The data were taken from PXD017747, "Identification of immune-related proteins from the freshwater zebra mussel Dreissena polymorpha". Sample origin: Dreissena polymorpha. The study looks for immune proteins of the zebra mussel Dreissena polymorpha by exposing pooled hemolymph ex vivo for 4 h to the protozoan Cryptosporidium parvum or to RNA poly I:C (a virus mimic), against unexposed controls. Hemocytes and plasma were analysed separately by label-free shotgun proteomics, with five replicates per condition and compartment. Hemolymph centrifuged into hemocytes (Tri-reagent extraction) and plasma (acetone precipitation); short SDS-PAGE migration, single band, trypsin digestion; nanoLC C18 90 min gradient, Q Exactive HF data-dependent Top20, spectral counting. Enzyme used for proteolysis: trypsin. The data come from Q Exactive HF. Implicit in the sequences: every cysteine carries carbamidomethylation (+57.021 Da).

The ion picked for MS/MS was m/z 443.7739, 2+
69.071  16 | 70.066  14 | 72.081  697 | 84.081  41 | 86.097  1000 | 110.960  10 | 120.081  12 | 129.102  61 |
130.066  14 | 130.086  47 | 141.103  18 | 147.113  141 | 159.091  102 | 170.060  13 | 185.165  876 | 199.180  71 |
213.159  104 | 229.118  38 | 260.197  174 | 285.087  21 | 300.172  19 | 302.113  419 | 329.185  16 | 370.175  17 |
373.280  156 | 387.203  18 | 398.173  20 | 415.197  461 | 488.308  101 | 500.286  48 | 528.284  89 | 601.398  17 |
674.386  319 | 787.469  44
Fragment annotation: 147.113 -> y1 | 260.197 -> y2 | 373.280 -> y3 | 488.308 -> y4 | 674.386 -> y5 | 787.469 -> y6 | 213.159 -> b2 | 129.102 -> y1-H2O | 130.086 -> y1-NH3 | 329.185 -> y5-NH3(2+) | 185.165 -> a2 | 229.118 -> internal DL | 300.172 -> internal IW | 302.113 -> internal WD | 415.197 -> internal IWD | 528.284 -> internal IWDL | 72.081 -> imm V | 84.081 -> imm K-NH3 | 86.097 -> imm L/I | 159.091 -> imm W
Proposed peptides:
* VIWDLIK | high
Mods: none; Monoisotopic mass: 885.5324 Da; Mass error: +1.0 ppm; Explained intensity: 94%; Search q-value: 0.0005; Protein's organism: Dreissena polymorpha